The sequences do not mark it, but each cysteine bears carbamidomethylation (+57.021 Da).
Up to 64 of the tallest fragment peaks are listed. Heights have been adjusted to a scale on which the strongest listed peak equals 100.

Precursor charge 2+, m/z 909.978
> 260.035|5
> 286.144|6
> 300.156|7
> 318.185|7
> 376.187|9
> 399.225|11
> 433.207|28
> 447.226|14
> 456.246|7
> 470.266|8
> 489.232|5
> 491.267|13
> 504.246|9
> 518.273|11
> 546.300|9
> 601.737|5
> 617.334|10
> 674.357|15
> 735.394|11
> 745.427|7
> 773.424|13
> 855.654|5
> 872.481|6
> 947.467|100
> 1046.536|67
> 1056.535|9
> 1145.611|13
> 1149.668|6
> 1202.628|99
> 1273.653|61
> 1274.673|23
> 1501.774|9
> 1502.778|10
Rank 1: FAVDLAGVVPDMLCLAK
Match confidence: almost certain, 99%
Modified residues: only the fixed ones
Molecular formula: C82H135N19O23S2
Monoisotopic mass: 1817.9420 Da
Matched intensity: 80%
Bonds covered: 9 of 16
Protein: Adenosylmethionine-8-amino-7-oxononanoate aminotransferase (bioA, Q1DFH5)
Residues: 269-285
Residues whose order the peaks leave open: F1-V3, P10-D11, M12-L13, C14-K17
Ions assigned:
mz,ion
491.267,y4
735.394,y6
947.467,y8
1046.536,y9
1145.611,y10
1202.628,y11
1273.653,y12
1501.774,y14
318.185,b3
433.207,b4
546.300,b5
617.334,b6
674.357,b7
773.424,b8
872.481,b9
745.427,a8
300.156,internal-DLA
399.225,internal-AVDL
1502.778,y14 iso1

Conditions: Sample origin: Myxococcus xanthus DK 1622. Sample details: strain: DK1622 background; material: cells. Proteolysis: trypsin. Run on Orbitrap Exploris 480, fragmented with HCD.